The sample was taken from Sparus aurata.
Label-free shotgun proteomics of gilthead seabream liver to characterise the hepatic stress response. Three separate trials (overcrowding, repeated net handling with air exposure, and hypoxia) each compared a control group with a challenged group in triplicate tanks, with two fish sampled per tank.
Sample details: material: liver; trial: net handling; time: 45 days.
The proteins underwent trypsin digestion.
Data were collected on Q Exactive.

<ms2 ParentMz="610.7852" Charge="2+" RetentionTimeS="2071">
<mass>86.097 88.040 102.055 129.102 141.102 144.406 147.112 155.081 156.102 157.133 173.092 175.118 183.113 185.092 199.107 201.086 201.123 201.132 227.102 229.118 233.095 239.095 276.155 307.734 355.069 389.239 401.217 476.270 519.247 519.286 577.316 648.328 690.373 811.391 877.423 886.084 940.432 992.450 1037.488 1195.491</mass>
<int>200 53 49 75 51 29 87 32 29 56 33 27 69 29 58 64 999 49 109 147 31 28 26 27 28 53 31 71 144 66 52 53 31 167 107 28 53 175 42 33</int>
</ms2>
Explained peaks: 86.097 (immonium L/I), 88.040 (a1+), 102.055 (immonium E), 129.102 (y1-H2O+), 147.112 (y1+), 201.123 (a2+), 229.118 (b2+), 276.155 (y2+), 389.239 (y3+), 476.270 (y4+), 577.316 (y5+), 877.423 (y8+), 992.450 (y9+)
Putative peptide: DIDGNETSLEK
Probability correct: 0.99
Mods: none
Calculated mass: 1219.5568 Da
Intensity explained: 60%
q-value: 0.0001
Protein match: Glutathione peroxidase (K9US36)
Position in protein: 21-31
Taxon: Sparus aurata
Order taken from the database: D1-I2, G4-E6